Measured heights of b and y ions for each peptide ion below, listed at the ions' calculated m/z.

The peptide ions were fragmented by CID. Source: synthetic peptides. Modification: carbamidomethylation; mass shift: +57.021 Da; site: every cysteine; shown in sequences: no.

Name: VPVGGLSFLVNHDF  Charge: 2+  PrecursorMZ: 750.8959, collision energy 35
281.113	1	y2
296.197	4	b3
353.218	3	b4
410.240	2	b5
418.172	11	y3
523.324	11	b6
532.215	24	y4
603.301	2	y11^2
610.356	5	b7
610.843	25	b12^2
631.283	17	y5
652.835	5	y12^2
668.356	100	b13^2
701.362	90	y13^2
757.424	4	b8
870.508	18	b9
891.436	19	y7
969.577	19	b10
978.468	39	y8
1083.620	14	b11
1091.552	7	y9
1148.573	12	y10
1205.595	46	y11
1220.679	2	b12
1304.663	20	y12
1401.716	2	y13

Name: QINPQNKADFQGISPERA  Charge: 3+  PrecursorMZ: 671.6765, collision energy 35
242.150	8	b2
246.156	2	y2
356.193	11	b3
365.198	1	y7^2
412.225	2	b7^2
429.227	6	y8^2
447.743	2	b8^2
453.246	2	b4
472.251	30	y4
502.762	5	y9^2
505.257	7	b9^2
559.283	66	y5
560.275	17	y10^2
578.791	9	b10^2
581.304	4	b5
595.794	21	y11^2
642.820	47	b11^2
659.841	23	y12^2
695.347	4	b6
716.863	5	y13^2
727.873	54	b13^2
729.389	67	y7
771.389	31	b14^2
780.892	7	y14^2
823.442	6	b7
829.418	63	y15^2
857.448	14	y8
884.437	8	b16^2
886.440	100	y16^2
894.479	5	b8
942.982	10	y17^2
962.487	5	b17^2
1004.516	3	y9
1009.506	6	b9
1119.543	1	y10
1156.575	6	b10

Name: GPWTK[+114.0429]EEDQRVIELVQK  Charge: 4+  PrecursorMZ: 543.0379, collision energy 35
244.166	2	y4^2
275.171	2	y2
308.687	2	y5^2
328.878	2	y8^3
341.161	10	b3
342.677	10	b5^2
365.229	1	y6^2
374.240	6	y3
407.198	8	b6^2
409.907	2	y10^3
414.763	3	y7^2
442.208	11	b4
447.878	6	b10^3
452.921	3	y11^3
471.719	15	b7^2
480.900	10	b11^3
487.324	15	y4
492.814	6	y8^2
495.935	5	y12^3
518.595	9	b12^3
529.233	49	b8^2
556.843	60	y9^2
561.609	8	b13^3
576.648	22	y13^3
593.262	2	b9^2
599.304	5	b14^3
610.330	58	y14^3
614.356	77	y10^2
616.366	25	y5
632.327	3	b15^3
671.313	7	b10^2
672.357	100	y15^3
675.013	8	b16^3
678.878	34	y11^2
684.346	7	b5
704.708	2	y16^3
720.847	12	b11^2
729.451	7	y6
743.399	50	y12^2
777.389	3	b12^2
813.389	5	b6
841.910	12	b13^2
864.468	2	y13^2
898.452	5	b14^2
947.987	2	b15^2

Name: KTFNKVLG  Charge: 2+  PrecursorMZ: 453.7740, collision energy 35
189.123	25	y2
230.150	5	b2
288.192	3	y3
339.203	1	y6^2
359.716	10	b6^2
377.218	3	b3
389.727	4	y7^2
416.287	100	y4
491.261	7	b4
530.330	5	y5
619.356	15	b5
677.398	23	y6
718.425	27	b6
778.446	52	y7

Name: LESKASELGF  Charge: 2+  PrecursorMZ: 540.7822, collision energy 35
166.086	8	y1
223.108	20	y2
243.134	27	b2
330.166	4	b3
336.192	11	y3
373.190	2	b7^2
376.203	2	y7^2
419.719	5	y8^2
429.732	6	b8^2
458.261	15	b4
465.234	9	y4
484.240	19	y9^2
529.298	23	b5
552.266	4	y5
616.330	12	b6
623.304	6	y6
745.373	26	b7
751.398	5	y7
838.430	100	y8
858.457	48	b8
915.478	28	b9
967.473	7	y9

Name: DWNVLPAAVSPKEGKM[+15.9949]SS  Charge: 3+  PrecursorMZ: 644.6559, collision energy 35
302.114	13	b2
416.156	11	b3
515.225	23	b4
533.266	1	y10^2
568.784	2	y11^2
604.303	2	y12^2
628.309	11	b5
652.829	17	y13^2
709.371	71	y14^2
758.906	37	y15^2
815.927	100	y16^2
879.424	2	y8
913.959	5	b17^2
966.504	3	b9

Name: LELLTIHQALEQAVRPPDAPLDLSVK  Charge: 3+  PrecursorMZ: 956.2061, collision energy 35
333.213	3	y3
356.218	8	b3
421.753	2	y8^2
446.297	15	y4
469.302	13	b4
510.298	2	b9^2
527.793	1	y10^2
561.324	4	y5
566.840	3	b10^2
570.350	6	b5
576.319	8	y11^2
631.361	3	b11^2
654.370	12	y12^2
674.408	6	y6
683.434	5	b6
695.390	4	b12^2
703.904	6	y13^2
730.909	3	b13^2
739.422	7	y14^2
771.461	8	y7
780.443	4	b14^2
803.452	19	y15^2
820.493	13	b7
842.498	43	y8
858.494	42	b15^2
867.973	16	y16^2
907.020	13	b16^2
924.515	36	y17^2
948.551	6	b8
960.033	2	y18^2
1013.060	38	b18^2
1019.588	11	b9
1024.063	51	y19^2
1048.579	17	b19^2
1054.578	6	y10
1092.592	100	y20^2
1097.105	5	b20^2
1132.672	12	b10
1149.134	18	y21^2
1151.631	26	y11
1153.647	12	b21^2
1199.658	65	y22^2
1211.160	28	b22^2
1256.200	7	y23^2
1261.715	11	b11
1267.703	9	b23^2
1307.732	4	y12
1311.219	7	b24^2
1312.742	31	y24^2
1360.753	7	b25^2
1377.263	3	y25^2
1389.774	5	b12
1406.800	2	y13
1460.811	3	b13
1477.837	2	y14
1559.879	7	b14
1715.980	7	b15

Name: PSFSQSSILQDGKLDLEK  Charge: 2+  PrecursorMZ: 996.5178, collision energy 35
332.160	1	b3
389.239	8	y3
419.193	4	b4
504.266	8	y4
523.280	1	y9^2
547.251	10	b5
579.822	1	y10^2
617.350	10	y5
634.283	6	b6
679.880	2	y12^2
688.346	1	b13^2
721.315	5	b7
723.396	2	y13^2
744.888	3	b14^2
745.445	8	y6
787.425	4	y14^2
802.467	100	y7
830.941	13	y15^2
834.399	9	b8
858.944	4	b16^2
904.475	18	y16^2
917.494	31	y8
923.465	16	b17^2
947.483	14	b9
947.991	12	y17^2
1045.552	16	y9
1075.542	14	b10
1158.636	58	y10
1190.569	61	b11
1247.590	1	b12
1271.721	15	y11
1358.753	25	y12
1375.685	10	b13
1445.785	26	y13
1488.769	8	b14
1573.843	4	y14
1603.796	26	b15
1660.875	5	y15
1716.880	8	b16
1845.923	4	b17

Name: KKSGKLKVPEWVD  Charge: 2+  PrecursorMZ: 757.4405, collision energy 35
257.197	2	b2
385.766	1	b7^2
401.251	2	b4
419.193	4	y3
435.300	1	b8^2
483.827	5	b9^2
493.271	3	y8^2
529.346	8	b5
548.235	2	y4
557.319	3	y9^2
629.346	3	y11^2
641.388	35	b11^2
642.430	34	b6
645.288	38	y5
690.922	100	b12^2
693.393	41	y12^2
744.356	8	y6
770.525	8	b7
869.593	45	b8
872.451	7	y7
966.646	3	b9
985.535	5	y8
1095.688	9	b10
1113.630	1	y9
1170.652	3	y10
1257.684	9	y11
1281.768	1	b11
1385.779	2	y12

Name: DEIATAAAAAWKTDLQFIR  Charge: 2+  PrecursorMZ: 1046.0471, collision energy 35
358.161	5	b3
429.198	5	b4
435.271	6	y3
530.246	3	b5
563.330	6	y4
601.283	5	b6
603.835	3	y9^2
639.354	5	y10^2
672.320	9	b7
674.872	8	y11^2
676.414	76	y5
708.344	2	b14^2
710.391	6	y12^2
743.357	17	b8
745.909	15	y13^2
781.428	11	y14^2
791.441	18	y6
814.394	20	b9
828.915	3	b16^2
831.952	29	y15^2
867.470	41	y16^2
885.431	15	b10
892.489	70	y7
902.449	14	b17^2
924.012	33	y17^2
988.534	33	y18^2
1020.584	61	y8
1071.510	6	b11
1206.663	100	y9
1277.700	77	y10
1300.653	8	b13
1348.737	74	y11
1415.680	30	b14
1419.774	52	y12
1490.811	33	y13
1528.764	5	b15
1561.849	17	y14
1656.823	2	b16
1662.896	9	y15
1733.933	3	y16
1916.975	5	b18

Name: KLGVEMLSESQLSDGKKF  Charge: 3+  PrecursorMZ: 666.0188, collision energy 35
240.152	2	y4^2
242.186	3	b2
294.181	7	y2
329.683	1	b6^2
341.182	2	y6^2
397.724	4	y7^2
398.276	6	b4
422.276	3	y3
429.741	3	b8^2
461.753	2	y8^2
479.298	16	y4
494.263	2	b9^2
505.269	13	y9^2
527.319	10	b5
537.779	6	b10^2
569.791	7	y10^2
594.325	11	y5
601.808	10	b11^2
613.307	8	y11^2
658.359	27	b6
681.357	25	y6
701.866	2	b13^2
735.369	9	y13^2
759.379	6	b14^2
771.443	13	b7
787.890	2	b15^2
794.441	19	y7
799.890	8	y14^2
849.424	5	y15^2
851.938	11	b16^2
858.475	7	b8
877.935	89	y16^2
915.985	15	b17^2
922.499	3	y8
934.477	100	y17^2
987.518	13	b9
1009.531	5	y9
1074.550	5	b10
1138.574	2	y10
1202.609	9	b11
1225.606	3	y11
1315.693	1	b12

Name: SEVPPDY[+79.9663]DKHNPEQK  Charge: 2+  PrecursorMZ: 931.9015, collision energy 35
501.267	8	y4
615.310	5	y5
625.283	1	b6
677.277	1	y10^2
725.804	23	y11^2
752.369	4	y6
774.330	100	y12^2
823.864	11	y13^2
858.849	4	b14^2
868.312	4	b7
880.464	8	y7
888.385	1	y14^2
983.339	2	b8
995.490	1	y8
1111.434	1	b9
1238.520	3	y9
1362.536	6	b11
1450.600	4	y11
1547.653	2	y12
1588.632	2	b13

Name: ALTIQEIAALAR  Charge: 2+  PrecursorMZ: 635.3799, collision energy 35
185.128	2	b2
246.156	28	y2
286.176	14	b3
359.240	35	y3
399.260	10	b4
430.277	71	y4
436.253	11	y8^2
492.795	9	y9^2
501.314	54	y5
527.319	10	b5
543.319	39	y10^2
599.861	3	y11^2
614.398	35	y6
656.361	15	b6
743.441	52	y7
769.445	20	b7
840.483	30	b8
871.500	100	y8
911.520	22	b9
984.584	19	y9
1024.604	22	b10
1085.631	23	y10
1095.641	10	b11